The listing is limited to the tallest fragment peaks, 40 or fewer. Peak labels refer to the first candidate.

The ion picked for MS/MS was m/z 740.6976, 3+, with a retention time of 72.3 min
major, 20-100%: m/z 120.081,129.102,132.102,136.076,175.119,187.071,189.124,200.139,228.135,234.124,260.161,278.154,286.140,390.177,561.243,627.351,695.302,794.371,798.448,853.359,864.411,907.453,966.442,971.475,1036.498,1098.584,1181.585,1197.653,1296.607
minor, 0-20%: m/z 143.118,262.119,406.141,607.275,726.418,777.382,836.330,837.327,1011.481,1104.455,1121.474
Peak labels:
mz,ion
278.154,y2
607.275,y5
777.382,y7
864.411,y8
1011.481,y9
1181.585,y11
1296.607,y12
262.119,b2
390.177,b3
907.453,b17^2+
129.102,y1-18
971.475,y18-17^2+
234.124,a2
286.140,internal-N[+0.9840]GI
120.081,imm. F
Candidates, best first: {"NFQLNLGHN[+0.9840]GIFSGLAEEMK": "95%"}
Modifications: deamidation on N9
Chemical formula: C98H150N26O31S
Theoretical neutral mass: 2219.0681 Da
Matched intensity: 39%
Species: Dehalobacter restrictus

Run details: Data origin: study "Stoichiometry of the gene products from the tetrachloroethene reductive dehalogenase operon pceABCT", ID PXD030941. The specimen is from Dehalobacter restrictus. Sonication lysis, ultracentrifugation into soluble and membrane fractions, RapiGest, reduction/alkylation, Trypsin/LysC digestion, C18 stage tip; nanoLC C18 150 min gradient on Orbitrap Exploris 480, DDA top10 HCD. Enzyme: trypsin. Setup: Orbitrap Exploris 480, HCD.